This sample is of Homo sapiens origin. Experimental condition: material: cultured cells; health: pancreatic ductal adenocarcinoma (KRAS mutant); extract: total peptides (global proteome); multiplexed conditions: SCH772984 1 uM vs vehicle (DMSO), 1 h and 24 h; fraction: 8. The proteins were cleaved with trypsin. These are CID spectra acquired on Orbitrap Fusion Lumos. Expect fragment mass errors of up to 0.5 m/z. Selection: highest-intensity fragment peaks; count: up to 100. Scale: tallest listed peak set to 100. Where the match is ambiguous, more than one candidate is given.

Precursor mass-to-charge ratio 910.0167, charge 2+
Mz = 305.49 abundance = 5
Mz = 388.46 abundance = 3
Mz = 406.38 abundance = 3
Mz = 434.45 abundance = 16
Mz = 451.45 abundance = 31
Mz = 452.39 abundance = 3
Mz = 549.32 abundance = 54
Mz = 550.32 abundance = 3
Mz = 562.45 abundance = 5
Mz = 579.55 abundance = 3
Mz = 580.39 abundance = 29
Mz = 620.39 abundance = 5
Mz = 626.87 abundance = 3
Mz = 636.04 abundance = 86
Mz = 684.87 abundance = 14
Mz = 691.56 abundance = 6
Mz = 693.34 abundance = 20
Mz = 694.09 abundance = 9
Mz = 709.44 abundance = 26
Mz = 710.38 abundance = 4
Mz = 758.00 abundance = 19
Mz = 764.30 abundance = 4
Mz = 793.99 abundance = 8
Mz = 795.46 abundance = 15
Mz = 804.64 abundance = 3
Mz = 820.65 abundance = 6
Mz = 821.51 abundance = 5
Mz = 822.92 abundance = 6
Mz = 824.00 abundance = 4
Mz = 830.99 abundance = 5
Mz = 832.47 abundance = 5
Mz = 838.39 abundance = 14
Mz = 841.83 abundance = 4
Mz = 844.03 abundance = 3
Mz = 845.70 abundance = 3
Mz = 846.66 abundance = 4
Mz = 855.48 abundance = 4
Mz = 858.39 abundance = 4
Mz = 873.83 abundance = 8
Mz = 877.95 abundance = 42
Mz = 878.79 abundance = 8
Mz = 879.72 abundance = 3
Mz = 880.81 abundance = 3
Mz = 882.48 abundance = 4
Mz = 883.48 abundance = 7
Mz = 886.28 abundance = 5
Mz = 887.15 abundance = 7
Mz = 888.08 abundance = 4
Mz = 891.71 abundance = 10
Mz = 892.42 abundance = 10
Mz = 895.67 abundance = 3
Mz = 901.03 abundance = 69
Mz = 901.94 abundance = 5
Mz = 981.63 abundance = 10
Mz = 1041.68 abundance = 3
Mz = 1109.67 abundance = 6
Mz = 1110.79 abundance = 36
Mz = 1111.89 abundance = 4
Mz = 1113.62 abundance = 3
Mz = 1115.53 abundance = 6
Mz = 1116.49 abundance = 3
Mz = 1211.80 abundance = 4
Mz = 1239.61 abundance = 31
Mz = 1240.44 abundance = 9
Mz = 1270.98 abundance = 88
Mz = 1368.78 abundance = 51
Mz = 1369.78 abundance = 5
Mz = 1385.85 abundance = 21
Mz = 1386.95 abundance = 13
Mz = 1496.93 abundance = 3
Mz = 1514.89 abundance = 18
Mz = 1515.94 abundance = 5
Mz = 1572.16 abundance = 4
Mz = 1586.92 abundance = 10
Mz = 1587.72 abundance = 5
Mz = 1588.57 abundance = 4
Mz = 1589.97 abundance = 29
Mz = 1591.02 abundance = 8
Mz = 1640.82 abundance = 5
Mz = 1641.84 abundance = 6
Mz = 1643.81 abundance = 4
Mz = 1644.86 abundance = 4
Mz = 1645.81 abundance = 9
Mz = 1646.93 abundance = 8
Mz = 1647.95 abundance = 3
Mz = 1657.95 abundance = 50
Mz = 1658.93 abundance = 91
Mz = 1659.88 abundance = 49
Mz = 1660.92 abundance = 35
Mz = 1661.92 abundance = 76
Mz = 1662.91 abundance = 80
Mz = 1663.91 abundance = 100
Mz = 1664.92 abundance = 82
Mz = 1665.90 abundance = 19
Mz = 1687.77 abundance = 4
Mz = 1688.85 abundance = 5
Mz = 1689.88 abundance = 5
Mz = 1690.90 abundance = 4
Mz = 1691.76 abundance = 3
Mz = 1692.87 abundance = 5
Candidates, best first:
1. (+304.21)-EDK(+304.21)EEEK(+304.21), probability 99%
Mods: a TMTpro tag on the N-terminus, a TMTpro tag on K3 and a TMTpro tag on K7; Chemical formula: C60[13C]21H134N12[15N]6O27; Precursor error: -0.2 ppm; Bonds covered: 6 of 6; Order taken from the database: none
Ions assigned: 451.45 y1 +K(+304.21), 580.39 y2 +E, 709.44 y3 +E, 838.39 y4 +E, 1270.98 y5 +K(+304.21), 636.04 y5^2, 1385.85 y6 +D, 693.34 y6^2, 549.32 b2 +(+304.21)-ED, 981.63 b3 +K(+304.21), 1110.79 b4 +E, 1239.61 b5 +E, 1368.78 b6 +E, 562.45 y2-18, 406.38 a1, 434.45 b1 or y1-17, 901.03 p-18^2, 452.39 y1 13C, 550.32 b2 13C, 710.38 y3 13C, 1111.89 b4 13C, 1240.44 b5 13C, 1369.78 b6 13C, 1386.95 y6 13C